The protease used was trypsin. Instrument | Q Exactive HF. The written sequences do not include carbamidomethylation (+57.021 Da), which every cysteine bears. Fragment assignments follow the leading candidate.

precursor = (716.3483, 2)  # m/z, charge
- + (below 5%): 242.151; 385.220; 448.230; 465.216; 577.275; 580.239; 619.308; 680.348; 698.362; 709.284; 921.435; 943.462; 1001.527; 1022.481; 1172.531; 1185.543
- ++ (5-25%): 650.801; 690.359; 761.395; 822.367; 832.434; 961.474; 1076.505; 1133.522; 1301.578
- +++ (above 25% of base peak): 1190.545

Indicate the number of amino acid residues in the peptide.
Length: 13 residues.

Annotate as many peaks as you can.
y3 +SWR	448.230
y4 +E	577.275
y5 +L	690.359
y6 +A	761.395
y7 +A	832.434
y8 +E	961.474
y9 +D	1076.505
y10 +G	1133.522
y11 +G	1190.545
b2 +LQ	242.151
y8-H2O	943.462
y11-H2O	1172.531
y12-NH3	1301.578
y12-H2O++	650.801

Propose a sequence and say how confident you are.
- LQGGDEAALESWR: very high, 99%